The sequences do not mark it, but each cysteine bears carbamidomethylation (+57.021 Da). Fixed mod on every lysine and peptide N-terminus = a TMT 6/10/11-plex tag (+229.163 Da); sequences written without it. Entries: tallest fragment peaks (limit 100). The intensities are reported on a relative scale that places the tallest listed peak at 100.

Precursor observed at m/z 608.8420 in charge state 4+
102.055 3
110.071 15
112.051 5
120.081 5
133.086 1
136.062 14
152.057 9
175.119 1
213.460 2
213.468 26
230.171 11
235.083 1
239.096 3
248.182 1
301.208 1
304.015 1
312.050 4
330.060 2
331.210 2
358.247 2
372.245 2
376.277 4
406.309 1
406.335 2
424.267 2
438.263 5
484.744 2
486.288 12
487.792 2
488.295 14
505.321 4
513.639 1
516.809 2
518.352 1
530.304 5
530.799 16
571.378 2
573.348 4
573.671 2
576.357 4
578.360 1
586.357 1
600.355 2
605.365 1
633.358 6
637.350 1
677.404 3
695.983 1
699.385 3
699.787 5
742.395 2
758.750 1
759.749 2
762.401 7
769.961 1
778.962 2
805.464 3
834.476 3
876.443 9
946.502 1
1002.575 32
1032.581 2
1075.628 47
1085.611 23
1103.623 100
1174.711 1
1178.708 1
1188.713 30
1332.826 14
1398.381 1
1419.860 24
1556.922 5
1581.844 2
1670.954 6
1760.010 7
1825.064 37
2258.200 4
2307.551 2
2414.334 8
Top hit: AANFENHSGKLGATAEK (99%)
Calculated mass: 2431.3428 Da | Mass error: -1.6 ppm | Explained intensity: 26% | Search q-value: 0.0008 | Source protein: Vinculin (VCL, P18206) | Protein's organism: Homo sapiens | Order not shown by the fragments: G9-L11, G12-A13
Matched peaks: 102.055 [E immonium]; 110.071 [H immonium]; 120.081 [F immonium]; 230.171 [tag ion]; 301.208 [b1]; 372.245 [b2]; 376.277 [y1]; 486.288 [b3]; 488.295 [y2-NH3]; 505.321 [y2]; 576.357 [y3]; 605.365 [a4]; 633.358 [b4]; 677.404 [y4]; 762.401 [b5]; 769.961 [y11-H2O(2+)]; 778.962 [y11(2+)]; 805.464 [y6]; 876.443 [b6]; 1332.826 [y9]; 1419.860 [y10]; 1556.922 [y11]; 1670.954 [y12]

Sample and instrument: The sample was sourced from Homo sapiens. Proteins were proteolysed with trypsin. Acquisition instrument: Q Exactive HF-X. Fragment peaks have been charge-reduced to 1+ wherever their charge could be determined.